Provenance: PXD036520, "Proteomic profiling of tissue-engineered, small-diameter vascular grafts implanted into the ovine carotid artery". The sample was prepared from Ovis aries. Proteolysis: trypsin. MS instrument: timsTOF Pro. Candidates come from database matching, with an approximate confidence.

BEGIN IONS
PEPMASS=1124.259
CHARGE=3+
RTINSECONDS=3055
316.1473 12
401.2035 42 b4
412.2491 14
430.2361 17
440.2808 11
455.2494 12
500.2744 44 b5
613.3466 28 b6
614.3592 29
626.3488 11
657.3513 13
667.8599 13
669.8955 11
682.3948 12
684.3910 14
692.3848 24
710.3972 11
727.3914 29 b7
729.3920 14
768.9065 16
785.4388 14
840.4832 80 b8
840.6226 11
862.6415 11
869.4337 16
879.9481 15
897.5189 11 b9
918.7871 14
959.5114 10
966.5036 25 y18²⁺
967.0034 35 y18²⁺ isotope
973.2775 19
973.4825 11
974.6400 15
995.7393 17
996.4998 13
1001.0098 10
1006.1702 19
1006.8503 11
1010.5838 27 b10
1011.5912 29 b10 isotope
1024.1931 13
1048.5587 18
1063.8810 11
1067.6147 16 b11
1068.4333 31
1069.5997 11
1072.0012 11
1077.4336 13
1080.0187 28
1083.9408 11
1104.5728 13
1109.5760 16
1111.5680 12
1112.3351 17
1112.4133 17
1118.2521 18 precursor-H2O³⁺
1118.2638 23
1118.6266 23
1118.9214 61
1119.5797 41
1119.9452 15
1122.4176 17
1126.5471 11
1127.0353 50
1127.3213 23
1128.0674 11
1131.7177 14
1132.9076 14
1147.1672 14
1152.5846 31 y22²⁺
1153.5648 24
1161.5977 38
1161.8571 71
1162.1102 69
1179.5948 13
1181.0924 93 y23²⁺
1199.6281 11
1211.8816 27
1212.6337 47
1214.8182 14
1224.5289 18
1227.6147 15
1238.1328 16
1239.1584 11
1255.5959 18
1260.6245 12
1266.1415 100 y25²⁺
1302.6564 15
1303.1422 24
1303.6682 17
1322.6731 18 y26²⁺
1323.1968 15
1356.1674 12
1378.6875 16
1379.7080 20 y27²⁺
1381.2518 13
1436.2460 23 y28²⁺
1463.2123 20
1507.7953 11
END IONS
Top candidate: AITDVINIGIGGSDLGPLMVTEALKPYSSEGPR (probable, 90%)
Mods: none
Elemental formula: C148H244N38O49S
Bonds covered: 9 of 32
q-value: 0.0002
Neutral mass: 3369.755 Da